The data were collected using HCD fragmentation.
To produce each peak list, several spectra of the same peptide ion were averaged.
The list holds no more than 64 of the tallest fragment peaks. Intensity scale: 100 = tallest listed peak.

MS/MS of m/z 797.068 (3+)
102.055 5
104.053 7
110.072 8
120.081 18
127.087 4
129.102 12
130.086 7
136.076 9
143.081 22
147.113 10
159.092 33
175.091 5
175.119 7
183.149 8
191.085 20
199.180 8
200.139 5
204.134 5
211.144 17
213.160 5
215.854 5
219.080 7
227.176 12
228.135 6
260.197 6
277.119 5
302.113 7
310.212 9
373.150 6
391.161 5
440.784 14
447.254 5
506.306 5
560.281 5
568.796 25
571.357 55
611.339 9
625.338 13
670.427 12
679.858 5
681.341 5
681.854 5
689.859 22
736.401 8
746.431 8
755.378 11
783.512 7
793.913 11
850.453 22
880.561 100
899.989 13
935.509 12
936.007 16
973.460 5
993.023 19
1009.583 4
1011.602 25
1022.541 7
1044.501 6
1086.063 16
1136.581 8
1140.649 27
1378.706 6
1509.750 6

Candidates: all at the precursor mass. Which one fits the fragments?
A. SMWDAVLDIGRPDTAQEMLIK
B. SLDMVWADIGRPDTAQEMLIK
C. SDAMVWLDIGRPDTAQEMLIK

Option A. A count of matched b and y ions gives 11 for A, 5 for B and 7 for C.

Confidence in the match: 99%
Matched peaks:
- 147.11: y1+
- 260.20: y2+
- 679.86: y12++
- 736.40: y13++
- 793.91: y14++
- 850.45: y15++
- 899.99: y16++
- 935.51: y17++
- 993.02: y18++
- 1086.06: y19++
- 219.08: b2+
- 129.10: y1-H2O+
- 130.09: y1-NH3+
- 191.09: a2+
- 373.15: internal WDA
- 102.06: imm. E
- 104.05: imm. M
- 159.09: imm. W
- 936.01: y17++ iso1